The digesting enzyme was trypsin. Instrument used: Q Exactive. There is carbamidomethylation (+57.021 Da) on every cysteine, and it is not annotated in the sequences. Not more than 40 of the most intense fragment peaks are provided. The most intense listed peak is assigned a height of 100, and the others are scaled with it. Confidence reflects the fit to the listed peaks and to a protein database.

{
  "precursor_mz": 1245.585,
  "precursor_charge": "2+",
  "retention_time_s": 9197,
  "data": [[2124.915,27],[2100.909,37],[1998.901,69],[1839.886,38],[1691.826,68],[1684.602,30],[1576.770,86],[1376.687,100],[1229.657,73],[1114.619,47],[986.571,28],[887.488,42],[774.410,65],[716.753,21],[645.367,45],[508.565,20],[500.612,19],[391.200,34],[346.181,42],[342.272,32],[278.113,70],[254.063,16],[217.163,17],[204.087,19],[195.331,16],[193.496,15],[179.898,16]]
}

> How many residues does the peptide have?
Number of residues: 21.

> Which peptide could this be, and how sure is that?
YNITCFDAEFDQVLESIVGNR (firm)

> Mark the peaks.
346.181 → y3
645.367 → y6
774.410 → y7
887.488 → y8
986.571 → y9
1114.619 → y10
1229.657 → y11
1576.770 → y14
1691.826 → y15
1998.901 → y17
278.113 → b2
391.200 → b3

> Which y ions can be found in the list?
y3, y6, y7, y8, y9, y10, y11, y14, y15 and y17.

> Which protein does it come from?
Winged helix-turn-helix domain-containing protein (MEDL_20272, A0A8S3RBI2), residues 564 to 584 (shared; other genes: 2).

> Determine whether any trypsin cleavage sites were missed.
No.